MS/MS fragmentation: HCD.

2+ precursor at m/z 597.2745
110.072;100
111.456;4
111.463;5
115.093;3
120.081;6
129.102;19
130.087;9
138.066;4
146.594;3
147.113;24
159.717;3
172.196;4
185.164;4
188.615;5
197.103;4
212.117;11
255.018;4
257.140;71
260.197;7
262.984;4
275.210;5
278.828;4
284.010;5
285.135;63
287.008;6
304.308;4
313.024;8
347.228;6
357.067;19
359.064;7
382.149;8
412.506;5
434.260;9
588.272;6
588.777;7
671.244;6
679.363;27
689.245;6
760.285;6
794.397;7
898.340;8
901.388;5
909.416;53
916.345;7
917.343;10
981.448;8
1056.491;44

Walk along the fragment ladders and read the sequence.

The precursor has m/z 597.2745 and charge 2+, which gives a neutral mass of 1192.534 Da.

y ladder, starting at 19.018 for water plus a proton, read from the C-terminus:
y1 147.113: +128.095 = K
y2 260.197: +113.084 = L/I
y3 347.228: +87.031 = S
y4 434.260: +87.032 = S
y 679.363: +245.103 = a gap (could be M + N, in either order)
y 794.397: +115.034 = D
y 909.416: +115.019 = D
y 1056.491: +147.075 = F
Interval from the last y ion to the full peptide (MH+): 137.05 = H

b-ion ladder, read starting at the N-terminus, from a single proton (1.007):
b2 285.135: +284.128 = a gap (could be F + H, in either order)
b 760.285: +475.150 = a gap that this step does not resolve

The steps fix HFDD<gap 245.103>SSLK, where a mass stands for residues that they leave open. Read L as L or I.

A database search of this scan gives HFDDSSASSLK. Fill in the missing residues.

245.103: SSA, 245.101 by calculation
Calculated mass 1192.536 Da; observed 1192.534 Da.

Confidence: high
Fragment ions: 110.07 = imm(H) | 120.08 = imm(F) | 129.10 = y1-H2O+ | 130.09 = y1-NH3+ | 147.11 = y1+ | 257.14 = a2+ | 260.20 = y2+ | 285.14 = b2+ | 347.23 = y3+ | 382.15 = b3-H2O+ | 434.26 = y4+ | 588.27 = prec-H2O++ | 588.78 = prec-H2O++ isotope | 671.24 = b6-H2O+ | 679.36 = y7+ | 760.29 = b7+ | 794.40 = y8+ | 909.42 = y9+ | 916.35 = b9-H2O+ | 1056.49 = y10+